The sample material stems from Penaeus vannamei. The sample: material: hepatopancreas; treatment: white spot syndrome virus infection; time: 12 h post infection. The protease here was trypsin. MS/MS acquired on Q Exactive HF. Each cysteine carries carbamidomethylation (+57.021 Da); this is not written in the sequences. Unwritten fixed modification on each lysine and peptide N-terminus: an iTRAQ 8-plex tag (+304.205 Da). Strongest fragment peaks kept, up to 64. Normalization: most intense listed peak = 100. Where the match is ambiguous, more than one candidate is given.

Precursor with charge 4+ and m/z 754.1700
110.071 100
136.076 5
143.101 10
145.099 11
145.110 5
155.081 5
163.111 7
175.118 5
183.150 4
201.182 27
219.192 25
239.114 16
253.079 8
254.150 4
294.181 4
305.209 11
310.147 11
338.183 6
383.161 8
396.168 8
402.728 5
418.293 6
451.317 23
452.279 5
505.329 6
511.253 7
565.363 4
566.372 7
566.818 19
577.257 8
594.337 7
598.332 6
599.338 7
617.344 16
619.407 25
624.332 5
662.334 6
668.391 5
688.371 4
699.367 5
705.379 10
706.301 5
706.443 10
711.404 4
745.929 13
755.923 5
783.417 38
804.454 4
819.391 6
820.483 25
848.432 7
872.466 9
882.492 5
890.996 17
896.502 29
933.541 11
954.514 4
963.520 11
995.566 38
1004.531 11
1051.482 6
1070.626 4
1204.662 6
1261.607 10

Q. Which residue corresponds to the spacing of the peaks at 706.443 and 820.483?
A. The gap comes to 114.040. The residue that fits is asparagine (N), residue mass 114.043.

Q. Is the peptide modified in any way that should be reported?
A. None to report.

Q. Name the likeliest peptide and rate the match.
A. SLYDIVHTPGVAADLSHINSPAK
Posterior probability: 0.99
Runners-up: none found

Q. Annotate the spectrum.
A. [(451.317, "y1"), (619.407, "y3"), (706.443, "y4"), (820.483, "y5"), (1070.626, "y7"), (890.996, "y15++"), (594.337, "y15+++"), (505.329, "b2"), (668.391, "b3"), (783.417, "b4"), (896.502, "b5"), (995.566, "b6"), (566.818, "b7++"), (617.344, "b8++"), (872.466, "b14++"), (963.520, "b16-H2O++"), (155.081, "int PG"), (239.114, "int HT"), (254.150, "int PGV"), (338.183, "int VHT"), (511.253, "int PGVAAD"), (110.071, "H immonium"), (136.076, "Y immonium")]